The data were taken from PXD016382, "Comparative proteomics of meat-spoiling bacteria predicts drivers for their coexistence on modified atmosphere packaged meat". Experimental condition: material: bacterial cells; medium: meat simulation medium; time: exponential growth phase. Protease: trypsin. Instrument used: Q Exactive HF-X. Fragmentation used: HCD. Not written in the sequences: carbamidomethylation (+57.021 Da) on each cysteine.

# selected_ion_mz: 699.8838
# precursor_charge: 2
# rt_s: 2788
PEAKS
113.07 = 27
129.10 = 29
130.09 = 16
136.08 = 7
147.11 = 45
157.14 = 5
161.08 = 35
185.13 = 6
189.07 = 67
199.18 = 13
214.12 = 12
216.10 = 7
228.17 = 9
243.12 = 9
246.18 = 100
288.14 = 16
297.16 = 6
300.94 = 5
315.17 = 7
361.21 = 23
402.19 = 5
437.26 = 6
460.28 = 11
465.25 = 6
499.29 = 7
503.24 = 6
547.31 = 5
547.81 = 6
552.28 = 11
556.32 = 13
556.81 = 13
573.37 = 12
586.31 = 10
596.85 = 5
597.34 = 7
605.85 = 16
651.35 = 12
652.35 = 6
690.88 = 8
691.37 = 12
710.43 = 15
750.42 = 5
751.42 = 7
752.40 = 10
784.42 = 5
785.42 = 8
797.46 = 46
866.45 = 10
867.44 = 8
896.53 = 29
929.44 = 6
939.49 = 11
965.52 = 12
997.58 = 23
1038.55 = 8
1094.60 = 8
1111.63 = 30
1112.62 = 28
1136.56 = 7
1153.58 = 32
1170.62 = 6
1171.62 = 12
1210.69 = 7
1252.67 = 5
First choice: GMVNTVSHLVDVK
Reliability: 0.99
Not ruled out: none
Molecular formula: C60H103N17O19S | Calculated monoisotopic mass: 1397.7337 Da | Precursor mass error: +13.8 ppm | From protein: Large ribosomal subunit protein uL30 (rpmD, A0AAW9JSG0) | Protein's organism: Carnobacterium maltaromaticum | Observed mass: 1397.753 Da | Order not fixed by the main ion series: G1-M2
Assigned peaks:
129.10: y1-H2O
130.09: y1-NH3
147.11: y1
161.08: a2
189.07: b2
214.12: internal VN
216.10: internal NT
228.17: y2-H2O
246.18: y2
288.14: b3
297.16: internal VNT-H2O
315.17: internal VNT
361.21: y3
402.19: b4
437.26: internal VSHL
460.28: y4
465.25: internal HLVD
499.29: y9^2
503.24: b5
547.31: y10-H2O^2
547.81: y10-H2O^2 isotope
556.32: y10^2
573.37: y5
596.85: y11-H2O^2
597.34: y11-NH3^2
605.85: y11^2
690.88: parent-H2O^2
691.37: parent-NH3^2
710.43: y6
797.46: y7
896.53: y8
939.49: b9
997.58: y9
1038.55: b10
1094.60: y10-NH3
1111.63: y10
1136.56: b11-NH3
1153.58: b11
1210.69: y11